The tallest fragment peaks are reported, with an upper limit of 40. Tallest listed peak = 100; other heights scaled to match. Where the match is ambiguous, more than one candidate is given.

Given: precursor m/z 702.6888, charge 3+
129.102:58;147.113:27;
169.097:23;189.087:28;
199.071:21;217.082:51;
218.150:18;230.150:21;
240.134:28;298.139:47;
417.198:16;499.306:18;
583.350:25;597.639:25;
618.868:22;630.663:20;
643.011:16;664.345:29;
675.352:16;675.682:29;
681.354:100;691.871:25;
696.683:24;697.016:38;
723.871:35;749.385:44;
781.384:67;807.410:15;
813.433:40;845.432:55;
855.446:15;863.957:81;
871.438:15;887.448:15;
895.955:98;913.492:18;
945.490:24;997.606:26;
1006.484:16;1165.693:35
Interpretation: DTVTKDNGIRPSSLEQM(+15.99)AK
Confidence in the match: high, 99%
Modifications: oxidation on M17 | Cleavages seen: 11 of 18 | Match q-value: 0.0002 | Protein's organism: Homo sapiens
Assigned peaks: 147.11 is y1+ | 218.15 is y2+ | 1006.48 is y9+ | 723.87 is y13++ | 781.38 is y14++ | 845.43 is y15++ | 895.96 is y16++ | 597.64 is y16+++ | 945.49 is y17++ | 630.66 is y17+++ | 664.35 is y18+++ | 217.08 is b2+ | 417.20 is b4+ | 807.41 is b15++ | 871.44 is b16++ | 129.10 is y1-H2O+ | 691.87 is y13-CH4SO++ | 749.39 is y14-CH4SO++ | 813.43 is y15-CH4SO++ | 863.96 is y16-CH4SO++ | 887.45 is y16-NH3++ | 913.49 is y17-CH4SO++ | 199.07 is b2-H2O+ | 298.14 is b3-H2O+ | 189.09 is a2+ | 681.35 is p-CH4SO+++ | 696.68 is p-H2O+++ | 697.02 is p-NH3+++ | 230.15 is internal TK

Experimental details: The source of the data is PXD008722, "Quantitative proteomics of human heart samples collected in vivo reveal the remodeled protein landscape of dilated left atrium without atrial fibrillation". Sample species: Homo sapiens. The sample: material: right atrium biopsy; clinical group: mitral valve regurgitation; fraction: 9. Peptides were generated by digestion with trypsin. Which instrument and fragmentation? Q Exactive and HCD.